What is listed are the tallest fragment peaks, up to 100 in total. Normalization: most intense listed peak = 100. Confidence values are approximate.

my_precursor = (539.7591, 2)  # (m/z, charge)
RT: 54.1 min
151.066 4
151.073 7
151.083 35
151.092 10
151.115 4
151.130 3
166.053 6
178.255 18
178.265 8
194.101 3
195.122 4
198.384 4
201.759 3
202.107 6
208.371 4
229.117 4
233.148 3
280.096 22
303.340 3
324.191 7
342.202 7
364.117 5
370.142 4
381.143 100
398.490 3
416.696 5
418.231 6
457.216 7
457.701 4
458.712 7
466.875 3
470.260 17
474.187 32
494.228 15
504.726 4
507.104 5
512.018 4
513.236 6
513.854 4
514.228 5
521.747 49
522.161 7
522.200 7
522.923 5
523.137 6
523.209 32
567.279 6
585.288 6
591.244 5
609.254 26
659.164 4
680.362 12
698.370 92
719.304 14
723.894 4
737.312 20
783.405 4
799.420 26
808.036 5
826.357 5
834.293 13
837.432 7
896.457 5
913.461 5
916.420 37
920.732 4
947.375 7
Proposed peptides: {"EVIQDLTNM(+15.99)": "near certain"}
Mods: oxidation on M9; Monoisotopic mass: 1077.5012 Da; Intensity explained: 49%; Bonds covered: 7 of 8; Protein match: Protein argonaute-4 (AGO4, Q9HCK5); Species: Homo sapiens; Precursor neutral mass: 1077.504 Da; Stretches of unproven order: E1-V2
Ions assigned: y1 166.053 | b2 229.117 | y2 280.096 | b3-H2O 324.191 | b3 342.202 | y3-NH3 364.117 | y3 381.143 | b4 470.260 | y4 494.228 | b5-H2O 567.279 | b5 585.288 | y5-H2O 591.244 | y5 609.254 | b6-H2O 680.362 | b6 698.370 | y6-H2O 719.304 | y6 737.312 | b7 799.420 | b8 913.461

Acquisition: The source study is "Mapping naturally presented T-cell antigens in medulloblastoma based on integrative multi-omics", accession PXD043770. Origin (species): Homo sapiens. Recorded for this sample: material: brain tumor tissue; clinical group: medulloblastoma; extract: HLA class I immunoprecipitation (W6/32). The peptides under study were measured in the absence of a protease digestion step. The measurements used Orbitrap Fusion Lumos as the mass spectrometer and CID for fragmentation.